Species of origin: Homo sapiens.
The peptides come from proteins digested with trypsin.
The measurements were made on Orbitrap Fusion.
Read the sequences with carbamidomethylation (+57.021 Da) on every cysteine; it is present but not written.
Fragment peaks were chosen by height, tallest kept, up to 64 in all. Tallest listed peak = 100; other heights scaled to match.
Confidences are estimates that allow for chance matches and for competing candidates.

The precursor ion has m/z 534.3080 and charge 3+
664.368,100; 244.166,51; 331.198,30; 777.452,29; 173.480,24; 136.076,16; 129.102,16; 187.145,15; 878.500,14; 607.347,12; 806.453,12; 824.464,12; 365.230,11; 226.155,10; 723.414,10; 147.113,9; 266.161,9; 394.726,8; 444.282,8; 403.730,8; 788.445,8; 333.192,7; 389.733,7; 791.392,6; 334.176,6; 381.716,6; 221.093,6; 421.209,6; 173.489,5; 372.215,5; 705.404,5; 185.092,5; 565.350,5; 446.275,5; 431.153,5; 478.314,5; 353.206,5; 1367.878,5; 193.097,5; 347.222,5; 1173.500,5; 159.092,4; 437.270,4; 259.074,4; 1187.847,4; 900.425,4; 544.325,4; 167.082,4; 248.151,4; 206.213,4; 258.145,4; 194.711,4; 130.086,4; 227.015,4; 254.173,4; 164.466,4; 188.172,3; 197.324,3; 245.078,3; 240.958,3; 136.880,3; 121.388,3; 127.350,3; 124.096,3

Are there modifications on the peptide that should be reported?
Negative.

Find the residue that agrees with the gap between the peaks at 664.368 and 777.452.
Observed difference: 113.084. Matching residue: leucine or isoleucine (L/I). Residue mass: 113.084.

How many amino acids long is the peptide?
Length: 15 residues.

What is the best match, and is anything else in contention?
HKVISGTTLGYLSPK (secure)

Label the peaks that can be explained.
y1: 147.11
y2: 244.17
y3: 331.20
y4: 444.28
y5: 607.35
y6: 664.37
y7: 777.45
y8: 878.50
b2: 266.16
b3: 365.23
b4: 478.31
b5: 565.35
b7: 723.41
b8: 824.46
y1-18: 129.10
y1-17: 130.09
y2-18: 226.16
b2-18: 248.15
b3-18: 347.22
b7-18: 705.40
b7-18^2: 353.21
b8-18: 806.45
b8-18^2: 403.73
internal SP-18: 167.08
internal SP: 185.09
internal GY-28: 193.10
internal GY: 221.09
internal ISG: 258.15
internal LGY: 334.18
internal GYLS: 421.21
imm(Y): 136.08

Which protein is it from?
Double-stranded RNA-binding protein Staufen homolog 2 (STAU2, Q9NUL3), residues 428 to 442.